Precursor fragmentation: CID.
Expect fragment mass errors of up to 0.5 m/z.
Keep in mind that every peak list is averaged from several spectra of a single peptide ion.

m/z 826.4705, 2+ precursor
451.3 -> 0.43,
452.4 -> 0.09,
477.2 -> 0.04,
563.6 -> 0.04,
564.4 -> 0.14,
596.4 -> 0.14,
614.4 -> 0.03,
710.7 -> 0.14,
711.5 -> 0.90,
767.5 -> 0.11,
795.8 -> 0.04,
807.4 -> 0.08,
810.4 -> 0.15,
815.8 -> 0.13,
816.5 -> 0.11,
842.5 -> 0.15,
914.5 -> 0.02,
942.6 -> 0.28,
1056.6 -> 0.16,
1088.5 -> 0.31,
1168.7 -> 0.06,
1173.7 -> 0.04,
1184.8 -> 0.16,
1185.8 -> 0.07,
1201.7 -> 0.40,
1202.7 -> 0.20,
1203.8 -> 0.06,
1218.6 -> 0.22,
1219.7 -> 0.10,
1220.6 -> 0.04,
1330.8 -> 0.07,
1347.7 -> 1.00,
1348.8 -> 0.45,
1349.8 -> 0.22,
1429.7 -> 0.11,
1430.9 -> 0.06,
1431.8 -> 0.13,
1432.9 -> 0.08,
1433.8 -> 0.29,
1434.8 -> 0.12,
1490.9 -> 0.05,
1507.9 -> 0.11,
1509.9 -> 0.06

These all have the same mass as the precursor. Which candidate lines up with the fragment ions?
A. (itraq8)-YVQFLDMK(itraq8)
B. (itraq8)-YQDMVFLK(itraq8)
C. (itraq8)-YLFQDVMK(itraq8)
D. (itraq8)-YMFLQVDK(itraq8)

Option: B; peptide: (itraq8)-YQDMVFLK(itraq8).

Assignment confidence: 99%
Matched peaks: [(451.3, "y1"), (452.4, "y1+i"), (564.4, "y2"), (596.4, "b2"), (711.5, "y3"), (810.4, "y4"), (842.5, "b4"), (1056.6, "y6"), (1088.5, "b6"), (1173.7, "a7"), (1184.8, "y7"), (1185.8, "y7+i"), (1201.7, "b7"), (1202.7, "b7+i")]